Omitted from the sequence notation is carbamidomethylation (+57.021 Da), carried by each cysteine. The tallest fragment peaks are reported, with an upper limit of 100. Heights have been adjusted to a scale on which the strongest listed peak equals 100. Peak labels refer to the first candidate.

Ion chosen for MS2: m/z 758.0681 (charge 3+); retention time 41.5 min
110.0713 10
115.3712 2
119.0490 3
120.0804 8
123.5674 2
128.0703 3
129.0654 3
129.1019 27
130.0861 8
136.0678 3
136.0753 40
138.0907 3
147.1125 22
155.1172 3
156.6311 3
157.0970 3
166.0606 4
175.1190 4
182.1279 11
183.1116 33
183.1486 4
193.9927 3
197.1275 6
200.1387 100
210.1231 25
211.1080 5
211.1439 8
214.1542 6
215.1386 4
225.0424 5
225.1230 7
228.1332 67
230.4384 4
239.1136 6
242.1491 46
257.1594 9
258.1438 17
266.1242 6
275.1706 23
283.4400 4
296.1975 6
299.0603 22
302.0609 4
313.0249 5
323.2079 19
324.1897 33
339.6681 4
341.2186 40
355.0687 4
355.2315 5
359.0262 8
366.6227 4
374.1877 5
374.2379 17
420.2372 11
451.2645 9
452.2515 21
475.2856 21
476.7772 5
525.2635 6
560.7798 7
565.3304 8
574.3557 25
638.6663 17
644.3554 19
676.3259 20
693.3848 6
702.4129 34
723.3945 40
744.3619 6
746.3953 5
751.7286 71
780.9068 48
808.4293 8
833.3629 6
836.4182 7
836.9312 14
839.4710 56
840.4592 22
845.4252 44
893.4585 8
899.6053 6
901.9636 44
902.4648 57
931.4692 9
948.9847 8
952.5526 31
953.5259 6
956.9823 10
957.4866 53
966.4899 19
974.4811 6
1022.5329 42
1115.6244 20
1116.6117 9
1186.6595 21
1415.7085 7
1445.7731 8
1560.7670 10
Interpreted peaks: immonium H = 110.0713 | y1-H2O = 129.1019 | y1-NH3 = 130.0861 | immonium Y = 136.0753 | y2^2+ = 138.0907 | y1 = 147.1125 | a2 = 200.1387 | b2-H2O = 210.1231 | b2-NH3 = 211.1080 | internal IQ-CO = 214.1542 | b2 = 228.1332 | internal IQ = 242.1491 | y2-H2O = 257.1594 | y2-NH3 = 258.1438 | internal HQ = 266.1242 | y2 = 275.1706 | b3-H2O = 323.2079 | b3-NH3 = 324.1897 | b3 = 341.2186 | internal IQL = 355.2315 | y3 = 374.2379 | y7^2+ = 420.2372 | b4-H2O = 451.2645 | b4-NH3 = 452.2515 | y4 = 475.2856 | y8^2+ = 476.7772 | b5-NH3 = 565.3304 | y5 = 574.3557 | y11^2+ = 644.3554 | b6-H2O = 693.3848 | y6 = 702.4129 | y13^2+ = 723.3945 | precursor-H2O^3+ = 751.7286 | y14^2+ = 780.9068 | b7-H2O = 808.4293 | y15-H2O^2+ = 836.4182 | y7 = 839.4710 | y15^2+ = 845.4252 | y16-NH3^2+ = 893.4585 | y16^2+ = 901.9636 | y16^2+ iso1 = 902.4648 | y8 = 952.5526 | y17-H2O^2+ = 956.9823 | y17-NH3^2+ = 957.4866 | b9-H2O = 966.4899 | y18^2+ = 1022.5329 | y9 = 1115.6244 | y10 = 1186.6595 | b13-NH3 = 1415.7085 | y13 = 1445.7731
Candidate sequences:
* QVIQLEDGTTAYIHQVTVQK picked at isotope +1, 90%
Modified residues: none | Chemical formula: C100H163N27O33 | Calculated mass: 2270.1907 Da | Share of listed intensity explained: 78% | From protein: Zinc finger protein 76 (ZNF76, P36508) | Organism: Homo sapiens | Measured neutral mass: 2271.182 Da (M+1 peak) | Order taken from the database: Q1-V2, G8-T9

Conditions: The sample was prepared from Homo sapiens. Fragmentation technique: HCD.